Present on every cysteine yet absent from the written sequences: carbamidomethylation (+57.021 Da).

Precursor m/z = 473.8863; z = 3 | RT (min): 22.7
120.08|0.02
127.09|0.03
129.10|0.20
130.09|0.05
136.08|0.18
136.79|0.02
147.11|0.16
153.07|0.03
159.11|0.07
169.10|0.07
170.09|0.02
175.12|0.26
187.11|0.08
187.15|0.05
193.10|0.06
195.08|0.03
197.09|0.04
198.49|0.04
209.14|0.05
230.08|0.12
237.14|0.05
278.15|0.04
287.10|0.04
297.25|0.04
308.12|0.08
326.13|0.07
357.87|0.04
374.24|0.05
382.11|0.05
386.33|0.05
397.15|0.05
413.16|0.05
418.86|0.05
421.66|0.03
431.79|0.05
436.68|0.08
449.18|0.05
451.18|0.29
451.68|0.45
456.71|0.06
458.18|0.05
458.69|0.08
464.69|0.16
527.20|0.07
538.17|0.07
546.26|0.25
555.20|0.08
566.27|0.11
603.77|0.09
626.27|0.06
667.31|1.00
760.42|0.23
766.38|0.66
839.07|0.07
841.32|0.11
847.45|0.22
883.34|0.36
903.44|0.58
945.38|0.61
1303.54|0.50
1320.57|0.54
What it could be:
1) VNDGMHVTYNNR - 99%
Precursor error: +0.7 ppm; Matched intensity: 50%; Backbone bonds with an ion: 8 of 11; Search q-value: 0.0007; Organism: Plasmodium falciparum; Residues the ladder does not order: G4-M5, Y9-N11
Identified fragments: 136.08 -> immonium Y | 175.12 -> y1 | 197.09 -> b2-NH3 | 209.14 -> internal HV-CO | 230.08 -> internal ND | 237.14 -> internal HV | 287.10 -> internal NDG | 326.13 -> internal GMH | 546.26 -> y9 2+ | 566.27 -> y4 | 603.77 -> y10 2+ | 667.31 -> y5 | 766.38 -> y6 | 903.44 -> y7 | 1303.54 -> y11-NH3 | 1320.57 -> y11

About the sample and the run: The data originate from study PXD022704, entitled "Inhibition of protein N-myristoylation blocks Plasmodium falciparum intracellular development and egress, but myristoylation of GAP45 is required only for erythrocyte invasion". This sample is of Plasmodium falciparum 3D7 origin. Protease used: trypsin. For these measurements the instrument was Q Exactive.